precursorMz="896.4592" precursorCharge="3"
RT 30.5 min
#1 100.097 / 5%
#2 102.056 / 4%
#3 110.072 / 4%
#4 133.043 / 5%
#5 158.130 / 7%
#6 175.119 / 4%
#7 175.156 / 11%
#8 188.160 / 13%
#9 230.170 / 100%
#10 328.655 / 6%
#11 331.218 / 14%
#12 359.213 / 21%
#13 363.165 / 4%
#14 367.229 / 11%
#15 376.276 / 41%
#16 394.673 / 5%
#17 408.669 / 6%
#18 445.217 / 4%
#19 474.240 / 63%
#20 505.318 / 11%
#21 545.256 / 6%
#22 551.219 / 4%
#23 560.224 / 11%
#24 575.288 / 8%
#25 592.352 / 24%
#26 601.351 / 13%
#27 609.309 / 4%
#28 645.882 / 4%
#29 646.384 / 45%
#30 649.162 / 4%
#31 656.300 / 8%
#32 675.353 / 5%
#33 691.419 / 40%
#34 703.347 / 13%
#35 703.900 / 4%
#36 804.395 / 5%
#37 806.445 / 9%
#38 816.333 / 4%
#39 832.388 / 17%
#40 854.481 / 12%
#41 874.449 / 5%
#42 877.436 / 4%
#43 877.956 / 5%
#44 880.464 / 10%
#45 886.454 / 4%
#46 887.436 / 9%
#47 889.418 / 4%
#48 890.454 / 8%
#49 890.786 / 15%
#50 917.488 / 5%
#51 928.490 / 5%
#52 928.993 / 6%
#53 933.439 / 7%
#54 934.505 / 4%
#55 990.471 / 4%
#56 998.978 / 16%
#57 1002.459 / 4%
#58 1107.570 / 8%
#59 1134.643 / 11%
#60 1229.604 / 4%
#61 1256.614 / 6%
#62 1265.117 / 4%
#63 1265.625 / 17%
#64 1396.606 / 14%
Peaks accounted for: {"376.276": "y1 +K(+229.16)", "505.318": "y2 +E", "592.352": "y3 +S", "691.419": "y4 +V", "806.445": "y5 +D", "934.505": "y6 +Q", "646.384": "y7 2+ +K(+229.16)", "703.900": "y8 2+ +D", "928.490": "y12 2+", "1107.570": "y15 2+ +TQE", "359.213": "b1 +(+229.16)-E", "474.240": "b2 +D", "575.288": "b3 +T", "703.347": "b4 +Q", "832.388": "b5 +E", "933.439": "b6 +T", "1396.606": "b10", "877.436": "b11 2+ +K(+229.16)", "998.978": "b13 2+ +QD", "1002.459": "b7-H2O", "990.471": "b13-NH3 2+", "331.218": "a1", "675.353": "a4", "804.395": "a5", "890.454": "parent-H2O 3+", "890.786": "parent-NH3 3+", "601.351": "int(DK(+229.16)Q)", "102.056": "E immonium", "230.170": "cleaved tag", "928.993": "y12 2+ iso1"}
Sequence: (+229.16)-EDTQETSFNDK(+229.16)QDVSEK(+229.16) - 0.99
Modifications: a TMT 6/10/11-plex tag on the N-terminus, a TMT 6/10/11-plex tag on K11 and a TMT 6/10/11-plex tag on K17
Formula: C105[13C]12H186N25[15N]3O43
Calculated mass: 2686.3542 Da
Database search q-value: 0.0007
Precursor neutral mass: 2686.356 Da

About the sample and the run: The biological material was derived from Mus musculus. The sample: strain: C57BL/6 background; material: tibialis anterior muscle; health: mixed: healthy and Duchenne muscular dystrophy models; time: 80 weeks of age; multiplexed genotypes: wild type, mdx, mdx52 (3 mice each); fraction: IEF fraction 17. The peptides come from proteins digested with trypsin. Run on Q Exactive, fragmented with HCD.